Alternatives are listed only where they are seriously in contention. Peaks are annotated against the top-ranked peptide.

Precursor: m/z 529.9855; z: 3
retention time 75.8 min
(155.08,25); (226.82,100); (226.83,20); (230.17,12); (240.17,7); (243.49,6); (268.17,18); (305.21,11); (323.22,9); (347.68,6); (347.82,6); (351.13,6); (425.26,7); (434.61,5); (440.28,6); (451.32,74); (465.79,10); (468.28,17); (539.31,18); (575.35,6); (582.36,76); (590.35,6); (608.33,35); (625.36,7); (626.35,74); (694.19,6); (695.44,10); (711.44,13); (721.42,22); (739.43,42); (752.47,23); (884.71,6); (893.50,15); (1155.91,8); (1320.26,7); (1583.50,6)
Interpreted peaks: 451.32 is y1 +K[+304.2071] | 582.36 is y2 +M | 695.44 is y3 +I | 752.47 is y4 +G | 425.26 is y5++ +P | 468.28 is b1 +[+304.2071]-Y | 539.31 is b2 +A | 626.35 is b3 +S | 739.43 is b4 +L | 893.50 is b6 +PG | 608.33 is b3-H2O | 721.42 is b4-H2O | 440.28 is a1 | 711.44 is a4 | 155.08 is int(PG) | 268.17 is int(LPG) | 305.21 is cleaved tag
Putative peptide: [+304.2071]-YASLPGIMK[+304.2071] [firm]
Modifications: a TMTpro tag on the N-terminus and a TMTpro tag on K9; Theoretical neutral mass: 1586.9351 Da; Mass error: -0.3 ppm; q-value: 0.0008; Protein: Electron transfer flavoprotein subunit beta (etfB, Q6MRQ2); Location: 187-195

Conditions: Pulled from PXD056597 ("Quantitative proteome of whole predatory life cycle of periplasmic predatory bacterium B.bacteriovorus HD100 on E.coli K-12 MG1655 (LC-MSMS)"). The sample originates from Bdellovibrio bacteriovorus HD100. The sample: strain: HD100 and K-12 MG1655; material: cell pellet; genotype: wild type; medium: Ca/HEPES buffer. Proteolysis was carried out with trypsin. The experiment used Orbitrap Fusion Lumos as its mass spectrometer.